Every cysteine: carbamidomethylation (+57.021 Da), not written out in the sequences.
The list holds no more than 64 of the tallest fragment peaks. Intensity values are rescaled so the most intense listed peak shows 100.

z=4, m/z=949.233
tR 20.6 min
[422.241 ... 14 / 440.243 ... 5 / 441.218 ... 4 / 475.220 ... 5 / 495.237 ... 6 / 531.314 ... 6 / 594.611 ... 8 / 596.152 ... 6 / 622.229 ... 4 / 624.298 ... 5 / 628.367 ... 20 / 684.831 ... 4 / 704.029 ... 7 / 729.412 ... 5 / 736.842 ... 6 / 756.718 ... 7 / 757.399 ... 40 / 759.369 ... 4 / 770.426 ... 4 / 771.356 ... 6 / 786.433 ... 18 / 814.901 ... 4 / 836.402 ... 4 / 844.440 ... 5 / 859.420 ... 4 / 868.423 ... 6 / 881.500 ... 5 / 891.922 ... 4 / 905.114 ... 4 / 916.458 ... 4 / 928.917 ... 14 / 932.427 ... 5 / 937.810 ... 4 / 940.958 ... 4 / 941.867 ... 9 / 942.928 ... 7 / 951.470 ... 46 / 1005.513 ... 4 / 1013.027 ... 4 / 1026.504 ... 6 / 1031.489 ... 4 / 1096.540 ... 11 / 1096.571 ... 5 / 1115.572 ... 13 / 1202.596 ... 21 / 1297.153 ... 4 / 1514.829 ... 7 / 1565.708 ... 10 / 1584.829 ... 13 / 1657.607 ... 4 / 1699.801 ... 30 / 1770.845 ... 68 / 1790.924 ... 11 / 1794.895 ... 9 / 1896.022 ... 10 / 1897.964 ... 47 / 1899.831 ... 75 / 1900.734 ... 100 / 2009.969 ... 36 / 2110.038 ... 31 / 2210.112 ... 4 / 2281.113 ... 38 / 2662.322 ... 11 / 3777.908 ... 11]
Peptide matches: {"TKPMASVSNAHTSSTQAAPAAVTAPTLSSNQGTPTSPVK": "highly likely, 90%"}
Formula: C159H265N47O58S; Calculated mass: 3792.8952 Da; Bonds covered: 13 of 38; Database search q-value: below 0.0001; Measured neutral mass: 3792.903 Da
Annotation:
ion	m/z
b_18	1770.845
y_15++	757.399
b_24	2281.113
b_21	2009.969
b_17	1699.801
y_12	1202.596
y_6	628.367
y_8	786.433
y_16	1584.829
y_11	1115.572
b_28-NH3	2662.322
b_23-H2O++	1096.540
y_5	531.314
y_7	729.412
b_16++	814.901
b_23	2210.112
b_9	916.458
b_4-NH3	441.218

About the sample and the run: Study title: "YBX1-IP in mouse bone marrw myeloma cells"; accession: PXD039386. The sample originates from Mus musculus. Proteins were digested with trypsin. Instrument: Q Exactive HF (fragmentation by CID).